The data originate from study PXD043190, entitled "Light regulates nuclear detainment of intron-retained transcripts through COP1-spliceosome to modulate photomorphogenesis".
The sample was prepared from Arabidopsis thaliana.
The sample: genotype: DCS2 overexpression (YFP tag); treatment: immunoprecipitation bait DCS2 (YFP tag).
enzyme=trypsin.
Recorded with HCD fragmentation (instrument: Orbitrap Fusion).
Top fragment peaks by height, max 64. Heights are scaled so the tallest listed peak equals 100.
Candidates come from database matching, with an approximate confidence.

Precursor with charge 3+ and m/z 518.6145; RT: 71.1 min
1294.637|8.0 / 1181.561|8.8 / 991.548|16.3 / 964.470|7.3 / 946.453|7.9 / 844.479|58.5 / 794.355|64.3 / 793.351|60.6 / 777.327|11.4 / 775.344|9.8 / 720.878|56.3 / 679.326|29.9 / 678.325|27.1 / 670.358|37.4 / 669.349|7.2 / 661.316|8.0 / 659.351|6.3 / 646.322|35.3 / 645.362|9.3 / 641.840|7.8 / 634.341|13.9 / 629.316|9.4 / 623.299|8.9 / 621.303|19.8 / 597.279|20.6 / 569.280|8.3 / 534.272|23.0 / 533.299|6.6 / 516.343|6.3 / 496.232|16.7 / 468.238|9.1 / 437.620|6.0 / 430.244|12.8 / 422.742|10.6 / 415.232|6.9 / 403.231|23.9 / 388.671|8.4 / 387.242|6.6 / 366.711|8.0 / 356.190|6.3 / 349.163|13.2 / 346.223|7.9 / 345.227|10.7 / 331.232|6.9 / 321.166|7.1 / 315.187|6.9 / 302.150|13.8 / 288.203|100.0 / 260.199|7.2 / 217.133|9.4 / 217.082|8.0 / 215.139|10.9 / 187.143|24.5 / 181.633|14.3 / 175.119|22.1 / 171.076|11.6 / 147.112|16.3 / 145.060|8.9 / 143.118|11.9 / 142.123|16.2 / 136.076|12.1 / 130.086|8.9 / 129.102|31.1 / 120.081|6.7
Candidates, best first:
1) ITGGPHFPLTSDALK [0.99]
Mods: none | Elemental formula: C71H112N18O21 | Calculated mass: 1552.8249 Da | Intensity explained: 31% | Cleavages seen: 10 of 14 | Measured neutral mass: 1552.822 Da | Stretches of unproven order: G4-H6, P8-L9, S11-D12
Fragment matches:
120.081: immonium F
129.102: y1-H2O+
130.086: y1-NH3+
147.112: y1+
187.143: a2+
215.139: b2+
260.199: y2+
331.232: y3+
349.163: int(GGPH)
422.742: y8++
533.299: y5+
634.341: y6+
641.840: y12++
670.358: y13++
720.878: y14++
844.479: y8+
991.548: y9+
1294.637: b13+